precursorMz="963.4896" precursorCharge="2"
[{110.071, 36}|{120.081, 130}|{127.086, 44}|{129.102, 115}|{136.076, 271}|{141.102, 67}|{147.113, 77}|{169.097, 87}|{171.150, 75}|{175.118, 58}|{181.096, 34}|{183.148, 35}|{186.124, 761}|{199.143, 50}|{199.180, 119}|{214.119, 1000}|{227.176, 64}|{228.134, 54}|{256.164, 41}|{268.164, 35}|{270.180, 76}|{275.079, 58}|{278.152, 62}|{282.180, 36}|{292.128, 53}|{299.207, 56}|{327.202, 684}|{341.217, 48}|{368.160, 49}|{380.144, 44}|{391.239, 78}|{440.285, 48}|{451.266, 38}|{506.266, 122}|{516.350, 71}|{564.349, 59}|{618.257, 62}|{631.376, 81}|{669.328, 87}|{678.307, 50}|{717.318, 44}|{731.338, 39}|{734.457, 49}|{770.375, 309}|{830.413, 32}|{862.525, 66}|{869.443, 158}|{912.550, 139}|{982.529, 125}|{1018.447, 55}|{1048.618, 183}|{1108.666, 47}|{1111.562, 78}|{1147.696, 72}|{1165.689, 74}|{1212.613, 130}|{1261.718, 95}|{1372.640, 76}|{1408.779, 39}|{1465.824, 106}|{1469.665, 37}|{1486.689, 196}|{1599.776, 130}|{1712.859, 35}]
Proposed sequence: NVIINC(cam)TELVTYDLMK
P(correct): 99%
Lower-ranked matches: -
Mass error: +0.4 ppm | Intensity explained: 69% | Bonds covered: 14 of 15 | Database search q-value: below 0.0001 | Precursor neutral mass: 1924.965 Da | Residues whose order the peaks leave open: N1-V2
Peak assignments:
[{110.071, 36} <?>|{120.081, 130} <?>|{127.086, 44} <?>|{129.102, 115} <y1-H2O>|{136.076, 271} <immonium Y>|{141.102, 67} <?>|{147.113, 77} <y1>|{169.097, 87} <?>|{171.150, 75} <?>|{175.118, 58} <?>|{181.096, 34} <?>|{183.148, 35} <?>|{186.124, 761} <a2>|{199.143, 50} <?>|{199.180, 119} <int. II-CO>|{214.119, 1000} <b2>|{227.176, 64} <int. II>|{228.134, 54} <int. IN>|{256.164, 41} <?>|{268.164, 35} <?>|{270.180, 76} <?>|{275.079, 58} <int. NC(cam)>|{278.152, 62} <y2>|{282.180, 36} <?>|{292.128, 53} <?>|{299.207, 56} <a3>|{327.202, 684} <b3>|{341.217, 48} <int. IIN>|{368.160, 49} <?>|{380.144, 44} <int. TYD>|{391.239, 78} <y3>|{440.285, 48} <b4>|{451.266, 38} <?>|{506.266, 122} <y4>|{516.350, 71} <?>|{564.349, 59} <?>|{618.257, 62} <?>|{631.376, 81} <?>|{669.328, 87} <y5>|{678.307, 50} <y11-NH3++>|{717.318, 44} <?>|{731.338, 39} <?>|{734.457, 49} <?>|{770.375, 309} <y6>|{830.413, 32} <?>|{862.525, 66} <?>|{869.443, 158} <y7>|{912.550, 139} <?>|{982.529, 125} <y8>|{1018.447, 55} <?>|{1048.618, 183} <?>|{1108.666, 47} <?>|{1111.562, 78} <y9>|{1147.696, 72} <?>|{1165.689, 74} <?>|{1212.613, 130} <y10>|{1261.718, 95} <?>|{1372.640, 76} <y11>|{1408.779, 39} <?>|{1465.824, 106} <?>|{1469.665, 37} <y12-NH3>|{1486.689, 196} <y12>|{1599.776, 130} <y13>|{1712.859, 35} <y14>]
Probable co-eluting peptide: GLYQGFNVSVQGIIIYR, charge 2, m/z 964.03; its peaks: y1 175.12, y3 451.27, y4 564.35, y6 734.46, y9 1048.62, y11 1261.72, y13 1465.82

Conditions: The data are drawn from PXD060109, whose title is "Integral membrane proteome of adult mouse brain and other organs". Sample from Mus musculus. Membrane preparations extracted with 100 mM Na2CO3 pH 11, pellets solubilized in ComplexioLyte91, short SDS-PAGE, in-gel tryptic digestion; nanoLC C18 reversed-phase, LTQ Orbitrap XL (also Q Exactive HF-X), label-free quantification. Sample details: genotype: wild type; material: heart; extract: integral membrane fraction (carbonate-extracted); time: adult. Proteins were proteolysed with trypsin.